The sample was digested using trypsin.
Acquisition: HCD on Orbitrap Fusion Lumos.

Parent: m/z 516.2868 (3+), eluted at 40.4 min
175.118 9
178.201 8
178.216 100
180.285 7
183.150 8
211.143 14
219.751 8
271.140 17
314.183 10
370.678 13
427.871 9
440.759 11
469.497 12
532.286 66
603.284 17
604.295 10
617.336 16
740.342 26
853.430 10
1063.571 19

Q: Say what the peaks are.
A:
175.118: y1 +R
603.284: y5
740.342: y6 +H
370.678: y6 2+
853.430: y7 +I
1063.571: y9 +PL
532.286: y9 2+
617.336: y11 2+ +AV
314.183: b2 +AK(+114.04)
183.150: internal PL-CO
211.143: internal PL

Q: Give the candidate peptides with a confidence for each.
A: AK(+114.04)AVPLIHQEGNR, secure, 99%

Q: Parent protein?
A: AH receptor-interacting protein (AIP, O00170), residues 176 to 188.

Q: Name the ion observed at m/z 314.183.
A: Peak m/z 314.183 -> b2: the first 2 residues (AK), charge 1+.

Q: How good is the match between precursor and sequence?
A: The m/z should be 516.2865 in theory, so the error is +0.6 ppm.